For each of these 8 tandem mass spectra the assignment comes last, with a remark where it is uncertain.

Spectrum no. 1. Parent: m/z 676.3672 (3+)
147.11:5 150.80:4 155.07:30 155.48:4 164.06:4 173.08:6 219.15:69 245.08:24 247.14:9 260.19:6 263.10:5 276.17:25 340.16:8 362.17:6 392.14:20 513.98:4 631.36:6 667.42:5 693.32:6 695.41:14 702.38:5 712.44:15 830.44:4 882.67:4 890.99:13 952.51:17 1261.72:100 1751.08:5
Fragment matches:
- y1, 147.11
- a2, 219.15
- internal DE, 245.08
- b2, 247.14
- y2, 260.19
- internal FD, 263.10
- internal FK, 276.17
- internal PQN, 340.16
- b3, 362.17
- internal FDE, 392.14
- y11++, 631.36
- y12++, 695.41
- y6, 712.44
- y15++, 890.99
- y8, 952.51
- y11, 1261.72
Top candidate: VFDEFKPLVEE[Dehydrated]PQNLIK
Estimated probability: 0.45
Other contenders: VFDEFKPLVE[Dehydrated]EPQNLIK (0.45)
The fragments leave the site open.

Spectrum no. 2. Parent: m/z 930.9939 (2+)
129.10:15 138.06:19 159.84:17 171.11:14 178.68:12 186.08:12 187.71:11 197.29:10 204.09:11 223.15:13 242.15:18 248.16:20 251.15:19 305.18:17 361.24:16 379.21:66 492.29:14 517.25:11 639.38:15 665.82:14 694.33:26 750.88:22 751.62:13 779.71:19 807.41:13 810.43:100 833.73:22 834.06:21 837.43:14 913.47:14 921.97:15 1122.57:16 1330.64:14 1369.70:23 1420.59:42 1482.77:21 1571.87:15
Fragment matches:
- y1-H2O, 129.10
- internal HL-CO, 223.15
- b2, 242.15
- y2, 248.16
- internal HL, 251.15
- y3, 361.24
- b3, 379.21
- b4, 492.29
- b11++, 694.33
- b12++, 750.88
- b13++, 807.41
- y13++, 810.43
- y11, 1369.70
- y12, 1482.77
Top candidate: LQHLENELTH[Carbamidomethyl]DIITK
Estimated probability: 0.20
Other contenders: LQHLENELTHD[Carbamidomethyl]IITK (0.05); LQHLENE[Carbamidomethyl]LTHDIITK (0.05); LQHLE[Carbamidomethyl]NELTHDIITK (0.05)
The fragments leave the site open.

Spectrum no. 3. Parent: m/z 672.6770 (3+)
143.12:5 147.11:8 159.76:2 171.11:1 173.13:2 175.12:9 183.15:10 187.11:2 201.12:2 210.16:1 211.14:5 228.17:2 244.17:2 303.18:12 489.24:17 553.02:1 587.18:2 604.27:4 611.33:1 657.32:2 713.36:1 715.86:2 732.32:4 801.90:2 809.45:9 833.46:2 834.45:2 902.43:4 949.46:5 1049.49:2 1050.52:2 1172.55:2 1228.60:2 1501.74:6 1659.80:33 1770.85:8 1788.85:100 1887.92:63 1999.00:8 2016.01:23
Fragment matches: none
Top candidate: no reliable match

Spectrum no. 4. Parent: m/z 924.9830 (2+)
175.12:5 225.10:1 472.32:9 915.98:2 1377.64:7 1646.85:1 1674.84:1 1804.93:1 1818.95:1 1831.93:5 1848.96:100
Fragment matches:
- y1, 175.12
- y4, 472.32
- prec-H2O++, 915.98
- b13, 1377.64
- a16, 1646.85
- b16, 1674.84
- prec, 1848.96
Top candidate: GVTSVSQIFHSPDLAIR plus a sodium ion in place of a proton (+21.982 Da), site not determined
Estimated probability: 0.40
Other contenders: -

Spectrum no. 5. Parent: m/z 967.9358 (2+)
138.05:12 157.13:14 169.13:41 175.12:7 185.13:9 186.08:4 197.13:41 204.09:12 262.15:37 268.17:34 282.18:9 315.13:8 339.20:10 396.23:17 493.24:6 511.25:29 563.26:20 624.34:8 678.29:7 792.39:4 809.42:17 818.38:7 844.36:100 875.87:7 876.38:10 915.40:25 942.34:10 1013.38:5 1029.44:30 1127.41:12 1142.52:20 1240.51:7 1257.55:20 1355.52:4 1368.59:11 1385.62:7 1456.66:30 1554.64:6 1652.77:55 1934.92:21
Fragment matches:
- a2, 157.13
- internal PV-CO, 169.13
- y1, 175.12
- b2, 185.13
- internal PV, 197.13
- y2, 262.15
- internal PVA, 268.17
- b3, 282.18
- internal AQD, 315.13
- internal PVAQ, 396.23
- internal PVAQD, 511.25
- y4, 563.26
- internal PVAQDL, 624.34
- y5, 678.29
- y7-H3PO4, 844.36
- y15++, 875.87
- y15++ 13C, 876.38
- y8-H3PO4, 915.40
- y7, 942.34
- y8, 1013.38
- y9-H3PO4, 1029.44
- y9, 1127.41
- y10-H3PO4, 1142.52
- y10, 1240.51
- y11-H3PO4, 1257.55
- y11, 1355.52
- y12-H3PO4, 1385.62
- y13-H3PO4, 1456.66
- y13, 1554.64
- y15-H3PO4, 1652.77
Top candidate: AIPVAQDLNAPS[Phospho]DWDSR
Estimated probability: 0.98
Other contenders: -
Matched intensity: 86%
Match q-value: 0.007

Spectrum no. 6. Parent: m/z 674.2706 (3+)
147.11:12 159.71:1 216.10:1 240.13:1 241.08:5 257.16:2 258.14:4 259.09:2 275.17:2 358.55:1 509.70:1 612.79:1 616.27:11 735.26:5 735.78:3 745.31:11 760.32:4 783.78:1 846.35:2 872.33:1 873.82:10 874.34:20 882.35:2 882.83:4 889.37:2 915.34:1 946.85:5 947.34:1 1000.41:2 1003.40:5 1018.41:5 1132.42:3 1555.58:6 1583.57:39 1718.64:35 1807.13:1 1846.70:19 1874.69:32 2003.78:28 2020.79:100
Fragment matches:
- y1, 147.11
- b2, 216.10
- internal EE-H2O, 241.08
- y2-H2O, 257.16
- y2-NH3, 258.14
- internal EE, 259.09
- y2, 275.17
- y8++, 509.70
- b5, 616.27
- b12++, 735.26
- b6, 745.31
- y6, 760.32
- b13-NH3++, 783.78
- y7-NH3, 872.33
- b14++, 873.82
- b7, 874.34
- y7, 889.37
- y8-H2O, 1000.41
- b8, 1003.40
- y8, 1018.41
- a13, 1555.58
- b13, 1583.57
- a15, 1846.70
- b15, 1874.69
- prec, 2020.79
Top candidate: SQREDEEEEEGENYQK, carrying a sodium ion in place of a proton (+21.982 Da) at an undetermined site
Estimated probability: 0.90
Other contenders: -

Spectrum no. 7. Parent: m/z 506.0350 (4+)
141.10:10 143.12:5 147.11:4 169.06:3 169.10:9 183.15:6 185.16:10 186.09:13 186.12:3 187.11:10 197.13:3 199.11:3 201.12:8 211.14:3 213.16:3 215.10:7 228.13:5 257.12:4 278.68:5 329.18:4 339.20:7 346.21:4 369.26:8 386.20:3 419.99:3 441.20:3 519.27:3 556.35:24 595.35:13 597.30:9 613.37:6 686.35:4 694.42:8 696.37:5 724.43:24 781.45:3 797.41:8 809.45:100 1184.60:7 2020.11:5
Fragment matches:
- y1, 147.11
- b2-NH3, 169.06
- b2, 186.09
- y2-NH3, 201.12
- b3, 257.12
- y5++, 278.68
- y3-NH3, 329.18
- internal PIQ, 339.20
- y3, 346.21
- b10++, 519.27
- y5, 556.35
- y7, 724.43
- b11, 1184.60
Top candidate: ANAGKPK[Carbamidomethyl]DPTFIPAPIQAK
Estimated probability: 0.15
Other contenders: ANAGK[Carbamidomethyl]PKDPTFIPAPIQAK (0.15); ANAGKPKD[Carbamidomethyl]PTFIPAPIQAK (0.05)
The fragments leave the site open.

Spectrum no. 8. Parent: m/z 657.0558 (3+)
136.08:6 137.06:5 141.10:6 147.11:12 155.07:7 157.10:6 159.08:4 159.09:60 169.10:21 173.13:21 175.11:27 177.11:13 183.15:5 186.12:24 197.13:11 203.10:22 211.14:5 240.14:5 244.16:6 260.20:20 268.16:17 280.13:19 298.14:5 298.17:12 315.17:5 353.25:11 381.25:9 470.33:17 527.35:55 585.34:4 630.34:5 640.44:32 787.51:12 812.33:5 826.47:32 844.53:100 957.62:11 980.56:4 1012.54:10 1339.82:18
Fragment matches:
- y1, 147.11
- immonium W, 159.09
- a2, 175.11
- internal PI-CO, 183.15
- internal PV, 197.13
- b2, 203.10
- internal PI, 211.14
- y2, 260.20
- internal LGP, 268.16
- b3-H2O, 298.17
- internal EK[Carbamidomethyl], 315.17
- internal LGPI, 381.25
- y4, 470.33
- y5, 527.35
- b5, 630.34
- y6, 640.44
- y7, 787.51
- b7, 826.47
- y8, 844.53
- y9, 957.62
- b8, 1012.54
- y12, 1339.82
Top candidate: TTIEK[Carbamidomethyl]PVWLGFLGPIIK
Estimated probability: 0.50
Other contenders: TTIE[Carbamidomethyl]KPVWLGFLGPIIK (0.20)
The fragments leave the site open.

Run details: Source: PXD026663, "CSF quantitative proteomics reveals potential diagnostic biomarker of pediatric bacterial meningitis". Origin (species): Homo sapiens. Label-free proteomics of cerebrospinal fluid from children with bacterial meningitis, viral meningitis and non-infected hospital controls. The aim is to find proteins that distinguish bacterial meningitis from the other groups as diagnostic biomarkers. Cleavage enzyme: trypsin. Instrument for these spectra: Q Exactive. Note that fragments of known charge are reported as if singly charged.